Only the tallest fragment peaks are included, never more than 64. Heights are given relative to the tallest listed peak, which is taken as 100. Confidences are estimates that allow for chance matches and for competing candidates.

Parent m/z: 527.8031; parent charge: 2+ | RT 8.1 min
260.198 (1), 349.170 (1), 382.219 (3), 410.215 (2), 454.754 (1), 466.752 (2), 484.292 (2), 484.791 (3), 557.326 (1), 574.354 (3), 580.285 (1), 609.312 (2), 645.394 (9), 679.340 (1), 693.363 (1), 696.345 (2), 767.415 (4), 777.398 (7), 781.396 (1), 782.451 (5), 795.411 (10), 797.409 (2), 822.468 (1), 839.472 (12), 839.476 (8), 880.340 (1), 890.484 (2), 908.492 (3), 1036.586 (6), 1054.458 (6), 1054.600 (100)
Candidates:
- SKGHAQSVIK (prob. 99%)
PTMs: none
Chemical formula: C45H79N15O14
Calculated monoisotopic mass: 1053.5931 Da
Precursor error: -1.4 ppm
Bonds covered: 9 of 9
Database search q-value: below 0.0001
Protein: Cell cycle transcriptional regulator CtrA (ctrA, B8H358)
Position in protein: 119-128
Taxon: Caulobacter vibrioides
Neutral mass: 1053.592 Da
Stretches of unproven order: none
Annotation: 1054.600 parent, 839.472 y8, 795.411 b8, 645.394 y6, 777.398 b8-H2O, 782.451 y7, 767.415 a8, 382.219 a4, 574.354 y5, 908.492 b9, 484.292 y9++, 696.345 b7, 410.215 b4, 609.312 b6, 890.484 b9-H2O, 260.198 y2, 454.754 b9++, 557.326 y5-NH3

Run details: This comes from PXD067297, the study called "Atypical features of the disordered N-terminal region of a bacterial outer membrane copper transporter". Sample source (organism): Caulobacter vibrioides NA1000. Experimental condition: strain: NA1000; medium: PYE. Enzyme: trypsin. Spectrometer: timsTOF Pro.